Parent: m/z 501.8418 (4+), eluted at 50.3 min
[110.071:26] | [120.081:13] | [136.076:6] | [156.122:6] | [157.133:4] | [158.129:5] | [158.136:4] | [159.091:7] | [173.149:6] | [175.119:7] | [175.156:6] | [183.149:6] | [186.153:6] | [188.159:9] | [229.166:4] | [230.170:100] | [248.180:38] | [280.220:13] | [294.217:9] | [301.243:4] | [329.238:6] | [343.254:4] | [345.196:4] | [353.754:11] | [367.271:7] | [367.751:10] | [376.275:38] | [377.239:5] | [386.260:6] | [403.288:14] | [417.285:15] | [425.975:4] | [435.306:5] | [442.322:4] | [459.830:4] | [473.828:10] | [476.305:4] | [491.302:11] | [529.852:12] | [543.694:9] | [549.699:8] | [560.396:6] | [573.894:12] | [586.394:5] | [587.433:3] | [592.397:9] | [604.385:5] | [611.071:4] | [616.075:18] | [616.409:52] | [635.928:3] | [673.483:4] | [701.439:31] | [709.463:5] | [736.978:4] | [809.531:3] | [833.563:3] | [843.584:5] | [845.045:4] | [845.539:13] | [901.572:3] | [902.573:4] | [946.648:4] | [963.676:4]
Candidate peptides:
* [+229.1629]-K[+229.1629]FVIK[+229.1629]PIDK[+229.1629] (0.99)
PTMs: a TMT 6/10/11-plex tag on the N-terminus, a TMT 6/10/11-plex tag on K1, a TMT 6/10/11-plex tag on K5 and a TMT 6/10/11-plex tag on K9
Precursor mass error: +3.1 ppm
Share of listed intensity explained: 44%
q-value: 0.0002
Residues whose order the peaks leave open: none
Labelled peaks: y1 +K[+229.1629] = 376.275; y2 +D = 491.302; y3 +I = 604.385; y4 +P = 701.439; y5 2+ +K[+229.1629] = 529.852; y6 2+ +I = 586.394; y7 2+ +V = 635.928; y8 2+ +F = 709.463; b1 +[+229.1629]-K[+229.1629] = 587.433; b1 2+ = 294.217; b2 2+ +F = 367.751; b3 +V = 833.563; b3 2+ = 417.285; b4 +I = 946.648; b4 2+ = 473.828; b5 3+ +K[+229.1629] = 435.306; b8 3+ +PID = 543.694; imm F = 120.081; cleaved tag = 230.170

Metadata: The sample was taken from Oreochromis niloticus niloticus. The sample: fraction: 10. Proteins were subjected to digestion with trypsin. The measurements used Q Exactive as the mass spectrometer and HCD for fragmentation.